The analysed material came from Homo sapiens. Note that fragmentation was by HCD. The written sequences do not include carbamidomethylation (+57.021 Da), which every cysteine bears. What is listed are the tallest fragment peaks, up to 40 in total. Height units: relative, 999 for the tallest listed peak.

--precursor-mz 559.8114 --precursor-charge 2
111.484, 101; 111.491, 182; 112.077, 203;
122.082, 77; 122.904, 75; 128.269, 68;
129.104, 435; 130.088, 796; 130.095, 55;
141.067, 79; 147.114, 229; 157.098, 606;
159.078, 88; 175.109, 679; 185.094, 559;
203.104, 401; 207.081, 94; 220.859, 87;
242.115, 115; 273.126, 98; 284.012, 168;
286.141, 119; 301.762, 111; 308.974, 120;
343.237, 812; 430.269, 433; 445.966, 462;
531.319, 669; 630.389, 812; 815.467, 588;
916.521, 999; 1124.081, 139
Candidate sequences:
1. TTTGQVTSPVK (prob. 99%)
PTMs: none
Chemical formula: C47H83N13O18
Bonds covered: 7 of 10
Measured neutral mass: 1117.608 Da
Order not shown by the fragments: G4-Q5, P9-V10
Labelled peaks:
y1-H2O	129.104
y1-NH3	130.088
TG-H2O internal	141.067
y1	147.114
TG internal	159.078
a2	175.109
b2-H2O	185.094
b2	203.104
b3-H2O	286.141
y3	343.237
y4	430.269
y5	531.319
y6	630.389
y8	815.467
y9	916.521